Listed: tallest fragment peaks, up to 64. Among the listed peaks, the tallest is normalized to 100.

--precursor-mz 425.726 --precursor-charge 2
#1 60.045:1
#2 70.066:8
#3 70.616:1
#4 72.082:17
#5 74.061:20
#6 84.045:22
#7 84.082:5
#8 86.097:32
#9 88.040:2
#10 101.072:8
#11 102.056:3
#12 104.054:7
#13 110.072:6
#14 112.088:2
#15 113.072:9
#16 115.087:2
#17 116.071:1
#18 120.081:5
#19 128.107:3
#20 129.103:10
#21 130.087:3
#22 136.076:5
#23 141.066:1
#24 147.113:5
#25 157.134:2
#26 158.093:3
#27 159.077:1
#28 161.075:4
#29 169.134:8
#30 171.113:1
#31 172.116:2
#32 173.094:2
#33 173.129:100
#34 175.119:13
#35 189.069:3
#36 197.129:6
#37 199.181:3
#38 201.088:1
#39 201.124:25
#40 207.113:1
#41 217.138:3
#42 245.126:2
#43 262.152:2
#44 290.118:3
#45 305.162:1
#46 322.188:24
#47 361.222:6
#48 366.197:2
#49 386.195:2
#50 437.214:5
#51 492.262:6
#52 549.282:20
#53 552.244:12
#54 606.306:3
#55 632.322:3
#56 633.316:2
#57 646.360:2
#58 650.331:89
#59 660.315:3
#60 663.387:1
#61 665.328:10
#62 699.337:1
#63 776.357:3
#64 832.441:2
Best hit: TVTGMVSR
Estimated probability: 0.99
Monoisotopic mass: 849.4378 Da
Marked peaks:
m/z 60.045: imm. S
m/z 72.082: imm. V
m/z 74.061: a1
m/z 104.054: imm. M
m/z 112.088: imm. R-17
m/z 141.066: int TG-18
m/z 158.093: y1-17
m/z 159.077: int TG
m/z 161.075: int GM-28
m/z 173.129: a2
m/z 175.119: y1
m/z 189.069: int GM
m/z 201.124: b2
m/z 245.126: y2-17
m/z 262.152: y2
m/z 290.118: int TGM
m/z 361.222: y3
m/z 366.197: y7-18^2
m/z 492.262: y4
m/z 549.282: y5
m/z 632.322: y6-18
m/z 650.331: y6

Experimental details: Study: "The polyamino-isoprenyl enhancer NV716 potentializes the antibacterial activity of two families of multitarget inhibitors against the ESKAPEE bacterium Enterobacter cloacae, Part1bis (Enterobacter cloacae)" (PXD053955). Source organism: Enterobacter cloacae. Recorded for this sample: strain: ATCC 23355; material: cell lysate; extract: streptavidin enrichment of click-labelled proteins. Protein cleavage by trypsin. Measurements were performed with Q Exactive Plus as the instrument. Processing: isotope clusters collapsed and converted to charge 1; other peaks left as measured.